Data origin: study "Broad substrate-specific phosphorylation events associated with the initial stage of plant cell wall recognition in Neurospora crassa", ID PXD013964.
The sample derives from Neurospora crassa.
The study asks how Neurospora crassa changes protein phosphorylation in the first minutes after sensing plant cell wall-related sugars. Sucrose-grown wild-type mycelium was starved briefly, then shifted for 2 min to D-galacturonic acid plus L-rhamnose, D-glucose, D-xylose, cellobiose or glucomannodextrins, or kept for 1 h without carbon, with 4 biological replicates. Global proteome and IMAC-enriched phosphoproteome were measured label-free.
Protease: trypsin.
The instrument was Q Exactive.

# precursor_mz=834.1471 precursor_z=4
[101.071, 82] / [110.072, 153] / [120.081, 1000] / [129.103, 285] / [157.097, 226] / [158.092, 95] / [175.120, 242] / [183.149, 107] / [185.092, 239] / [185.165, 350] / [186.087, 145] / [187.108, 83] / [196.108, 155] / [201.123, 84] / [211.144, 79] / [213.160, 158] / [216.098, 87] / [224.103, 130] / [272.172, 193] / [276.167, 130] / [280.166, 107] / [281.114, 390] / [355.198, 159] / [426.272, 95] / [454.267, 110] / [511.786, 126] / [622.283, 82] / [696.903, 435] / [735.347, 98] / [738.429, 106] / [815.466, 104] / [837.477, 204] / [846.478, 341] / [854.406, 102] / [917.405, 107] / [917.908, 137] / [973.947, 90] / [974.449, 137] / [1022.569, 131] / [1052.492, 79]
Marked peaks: y1 +R (175.120) | y13++ (696.903) | b2 +NA (186.087) | y14-H3PO4++ (738.429) | y16-H3PO4++ (837.477) | a2 (158.092) | imm. Q (101.071)
Candidates:
1) NADEMGDSVSDLSQLPTT(ph)PTISTRPGPTPLR (unlikely)
2) NADEMGDS(ph)VSDLSQLPTTPTISTRPGPTPLR (unlikely)
3) NADEMGDSVSDLS(ph)QLPTTPTISTRPGPTPLR (unlikely)
4) NADEMGDSVS(ph)DLSQLPTTPTISTRPGPTPLR (unlikely)